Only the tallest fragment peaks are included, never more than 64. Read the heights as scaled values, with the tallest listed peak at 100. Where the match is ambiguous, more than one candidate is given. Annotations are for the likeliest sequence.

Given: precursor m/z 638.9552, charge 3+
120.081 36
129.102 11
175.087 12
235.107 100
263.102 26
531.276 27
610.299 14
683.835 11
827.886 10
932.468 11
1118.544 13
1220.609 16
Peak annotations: y5 531.28 | y9 932.47 | y10 1118.54 | y11²⁺ 610.30 | y12²⁺ 683.84 | b2 263.10 | y1-H2O 129.10 | a2 235.11 | F immonium 120.08
Likeliest peptide: DFDGNFTWDSAKPEASK
Confidence: 90%
Formula: C85H119N21O30
Calculated mass: 1913.8432 Da
Mass error: +0.3 ppm
Bonds covered: 6 of 16
Measured neutral mass: 1913.844 Da
Stretches of unproven order: D1-F2, D3-N5, D9-K12, P13-K17

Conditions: Proteolysis was carried out with trypsin. Which instrument? Orbitrap Astral.